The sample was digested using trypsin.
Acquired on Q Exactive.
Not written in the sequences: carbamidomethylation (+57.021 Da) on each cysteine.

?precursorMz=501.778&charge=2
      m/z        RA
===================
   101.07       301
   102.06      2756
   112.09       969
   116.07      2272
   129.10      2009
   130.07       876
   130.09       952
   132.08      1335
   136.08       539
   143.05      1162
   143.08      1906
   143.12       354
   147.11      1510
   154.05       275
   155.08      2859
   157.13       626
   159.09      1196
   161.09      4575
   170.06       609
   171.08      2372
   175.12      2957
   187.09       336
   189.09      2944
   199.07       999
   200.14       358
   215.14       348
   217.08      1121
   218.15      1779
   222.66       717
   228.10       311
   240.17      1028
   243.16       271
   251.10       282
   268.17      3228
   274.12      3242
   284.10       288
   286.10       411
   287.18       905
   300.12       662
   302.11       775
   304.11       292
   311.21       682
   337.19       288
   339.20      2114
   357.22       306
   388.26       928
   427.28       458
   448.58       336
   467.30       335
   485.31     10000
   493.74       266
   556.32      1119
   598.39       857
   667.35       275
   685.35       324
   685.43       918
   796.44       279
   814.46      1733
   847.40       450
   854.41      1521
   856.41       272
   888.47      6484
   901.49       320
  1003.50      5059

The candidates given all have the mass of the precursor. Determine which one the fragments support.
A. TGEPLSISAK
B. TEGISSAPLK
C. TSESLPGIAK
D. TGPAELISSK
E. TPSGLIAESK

(C)
The counts of b and y ions that match are 3 for A, 2 for B, 10 for C, 2 for D and 2 for E.

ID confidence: 0.99
Ions assigned:
147.11  y1 +K
218.15  y2 +A
388.26  y4 +GI
485.31  y5 +P
243.16  y5++
598.39  y6 +L
685.43  y7 +S
814.46  y8 +E
901.49  y9 +S
189.09  b2 +TS
129.10  y1-H2O
130.09  y1-NH3
200.14  y2-H2O
796.44  y8-H2O
171.08  b2-H2O
300.12  b3-H2O
161.09  a2
268.17  int. LPG
286.10  int. SES-H2O
304.11  int. SES
339.20  int. PGIA
102.06  immonium E